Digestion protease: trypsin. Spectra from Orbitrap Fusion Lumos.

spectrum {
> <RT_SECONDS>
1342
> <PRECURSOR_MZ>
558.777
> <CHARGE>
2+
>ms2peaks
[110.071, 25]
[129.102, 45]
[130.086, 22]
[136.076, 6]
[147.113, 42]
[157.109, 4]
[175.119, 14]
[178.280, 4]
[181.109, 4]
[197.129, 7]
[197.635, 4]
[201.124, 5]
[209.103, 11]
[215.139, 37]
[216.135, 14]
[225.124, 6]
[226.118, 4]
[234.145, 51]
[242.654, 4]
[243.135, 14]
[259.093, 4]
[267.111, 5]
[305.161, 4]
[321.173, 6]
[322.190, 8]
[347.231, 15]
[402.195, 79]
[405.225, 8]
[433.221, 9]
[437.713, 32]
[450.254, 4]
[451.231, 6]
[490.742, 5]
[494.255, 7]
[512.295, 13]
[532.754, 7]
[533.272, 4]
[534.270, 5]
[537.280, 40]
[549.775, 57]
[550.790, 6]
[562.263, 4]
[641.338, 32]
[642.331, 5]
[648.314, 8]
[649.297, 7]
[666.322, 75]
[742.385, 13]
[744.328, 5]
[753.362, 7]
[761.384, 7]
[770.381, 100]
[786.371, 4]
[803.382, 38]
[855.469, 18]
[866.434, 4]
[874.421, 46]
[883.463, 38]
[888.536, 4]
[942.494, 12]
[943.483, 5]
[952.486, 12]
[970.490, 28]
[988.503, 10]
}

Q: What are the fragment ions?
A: 175.119 y(1) +R; 322.190 y(2) +F; 537.280 y(4) +SQ; 666.322 y(5) +E; 803.382 y(6) +H; 402.195 y(6)++; 874.421 y(7) +A; 437.713 y(7)++; 494.255 y(8)++ +L; 243.135 b(2) +EL; 451.231 b(4) +AH; 226.118 b(4)++; 157.109 y(1)-H2O; 305.161 y(2)-NH3; 648.314 y(5)-H2O; 225.124 b(2)-H2O; 433.221 b(4)-H2O; 562.263 b(5)-H2O; 649.297 b(6)-H2O; 215.139 a(2); 549.775 parent-H2O++; 181.109 internal AH-CO; 209.103 internal AH; 267.111 internal HE; 110.071 immonium H

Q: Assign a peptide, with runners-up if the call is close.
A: ELAHESQFR
Reliability: 99%